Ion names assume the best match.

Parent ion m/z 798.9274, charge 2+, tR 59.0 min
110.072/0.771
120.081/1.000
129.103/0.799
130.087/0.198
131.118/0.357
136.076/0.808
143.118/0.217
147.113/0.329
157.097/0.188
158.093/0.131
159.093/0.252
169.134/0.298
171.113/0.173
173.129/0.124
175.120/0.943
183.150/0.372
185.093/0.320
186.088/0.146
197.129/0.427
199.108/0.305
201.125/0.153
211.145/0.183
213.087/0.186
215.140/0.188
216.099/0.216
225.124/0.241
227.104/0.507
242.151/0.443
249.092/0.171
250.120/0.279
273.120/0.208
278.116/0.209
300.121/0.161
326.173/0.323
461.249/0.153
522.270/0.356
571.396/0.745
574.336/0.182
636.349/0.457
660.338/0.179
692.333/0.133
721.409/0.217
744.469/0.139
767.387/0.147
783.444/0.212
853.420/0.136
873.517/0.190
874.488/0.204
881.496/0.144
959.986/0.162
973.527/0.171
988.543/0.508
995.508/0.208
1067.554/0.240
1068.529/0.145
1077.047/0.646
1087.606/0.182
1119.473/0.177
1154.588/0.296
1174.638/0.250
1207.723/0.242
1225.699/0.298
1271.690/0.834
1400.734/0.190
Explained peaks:
y1 +R: 175.120
y6: 744.469
y7 +E: 873.517
y8 +D: 988.543
y9 +V: 1087.606
y10 +S: 1174.638
y11 +P: 1271.690
y11²⁺: 636.349
y12 +E: 1400.734
b2 +VP: 197.129
b3 +E: 326.173
y1-NH3: 158.093
a2: 169.134
Call: VPEPSVDETIEILR, probability 99%
Chemical formula: C70H117N17O25; Theoretical neutral mass: 1595.8407 Da; Intensity explained: 25%; Cleavages seen: 8 of 13; Observed mass: 1595.840 Da; Order not shown by the fragments: V1-P2, T9-L13

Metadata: The digesting enzyme was trypsin. Spectra were acquired by HCD fragmentation.